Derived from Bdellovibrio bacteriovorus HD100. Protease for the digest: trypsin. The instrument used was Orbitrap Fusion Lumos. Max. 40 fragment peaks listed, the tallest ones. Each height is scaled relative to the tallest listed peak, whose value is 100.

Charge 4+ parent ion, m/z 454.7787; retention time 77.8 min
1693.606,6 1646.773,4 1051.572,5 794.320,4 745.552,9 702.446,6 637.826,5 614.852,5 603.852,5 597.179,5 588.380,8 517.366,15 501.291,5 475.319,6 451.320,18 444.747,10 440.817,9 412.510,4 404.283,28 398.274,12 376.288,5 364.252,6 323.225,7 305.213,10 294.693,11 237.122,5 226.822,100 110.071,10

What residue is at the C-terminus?
Lysine (K).

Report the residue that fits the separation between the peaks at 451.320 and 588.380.
Here the gap is 137.060, a match for histidine (H) with its residue mass of 137.059.

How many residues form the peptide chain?
Residues: 11.

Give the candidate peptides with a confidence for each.
1) (tmtpro)-VIANLLDNAHK(tmtpro) | 0.99

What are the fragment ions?
451.320 y1; 588.380 y2; 294.693 y2 2+; 444.747 y5 2+; 501.291 y6 2+; 614.852 y8 2+; 404.283 b1; 517.366 b2; 702.446 b4; 376.288 a1; 110.071 immonium H; 305.213 cleaved tag